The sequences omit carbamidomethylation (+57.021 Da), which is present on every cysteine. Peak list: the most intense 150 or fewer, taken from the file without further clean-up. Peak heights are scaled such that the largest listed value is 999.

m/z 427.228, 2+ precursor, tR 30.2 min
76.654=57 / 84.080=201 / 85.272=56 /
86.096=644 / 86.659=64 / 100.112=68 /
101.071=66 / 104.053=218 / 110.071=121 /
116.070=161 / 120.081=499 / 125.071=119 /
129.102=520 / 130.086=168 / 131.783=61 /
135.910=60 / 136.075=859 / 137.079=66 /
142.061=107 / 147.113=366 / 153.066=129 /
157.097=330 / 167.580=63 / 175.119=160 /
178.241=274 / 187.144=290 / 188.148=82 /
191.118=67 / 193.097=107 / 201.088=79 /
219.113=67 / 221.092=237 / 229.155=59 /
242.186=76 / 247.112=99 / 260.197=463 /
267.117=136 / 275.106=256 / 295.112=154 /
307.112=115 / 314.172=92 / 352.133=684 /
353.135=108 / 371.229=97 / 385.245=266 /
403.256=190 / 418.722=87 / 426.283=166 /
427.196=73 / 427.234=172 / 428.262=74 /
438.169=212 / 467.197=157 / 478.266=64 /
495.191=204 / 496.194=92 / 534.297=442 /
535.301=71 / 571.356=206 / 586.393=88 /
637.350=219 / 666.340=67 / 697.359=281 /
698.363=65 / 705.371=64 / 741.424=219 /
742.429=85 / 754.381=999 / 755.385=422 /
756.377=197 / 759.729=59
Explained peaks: 147.11 (y1) | 260.20 (y2) | 403.26 (y3) | 534.30 (y4) | 697.36 (y5) | 754.38 (y6) | 157.10 (b2) | 130.09 (y1-NH3) | 242.19 (y2-H2O) | 385.25 (y3-H2O) | 129.10 (a2) | 193.10 (GY-CO internal) | 221.09 (GY internal) | 247.11 (ME[+14.0157]-CO internal) | 267.12 (YM-CO internal) | 275.11 (ME[+14.0157] internal) | 295.11 (YM internal) | 352.13 (GYM internal) | 438.17 (YME[+14.0157] internal) | 495.19 (GYME[+14.0157] internal) | 84.08 (immonium K-NH3) | 86.10 (immonium L/I) | 104.05 (immonium M) | 136.08 (immonium Y) | 137.08 (immonium Y isotope) | 353.14 (GYM internal isotope) | 496.19 (GYME[+14.0157] internal isotope) | 535.30 (y4 isotope) | 698.36 (y5 isotope) | 755.39 (y6 isotope)
Interpretation: VGYME[+14.0157]LK
Probability correct: 90%
Molecular formula: C39H64N8O11S
Calculated monoisotopic mass: 852.4415 Da
Matched intensity: 64%
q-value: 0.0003
Organism: Prevotella intermedia
Measured neutral mass: 852.441 Da

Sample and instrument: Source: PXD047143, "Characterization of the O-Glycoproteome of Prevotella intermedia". Source organism: Prevotella intermedia ATCC 25611 = DSM 20706. Prevotella intermedia was fractionated into membrane, soluble, detergent-extracted inner membrane and outer membrane vesicle samples to characterise its O-glycoproteome. Some membrane and vesicle samples were partially deglycosylated with trifluoromethanesulfonic acid. Proteins were separated by SDS-PAGE into 12 gel segments, digested and analysed by LC-MS/MS. Cells lysed and fractionated; SDS-PAGE into 12 gel segments, in-gel trypsin digestion; Dionex UHPLC with Orbitrap Fusion Lumos, FAIMS, HCD/CID/ETD/EThcD. The sample: strain: ATCC 25611. The peptides come from proteins digested with trypsin. Mass spectrometer Orbitrap Fusion Lumos, fragmentation HCD.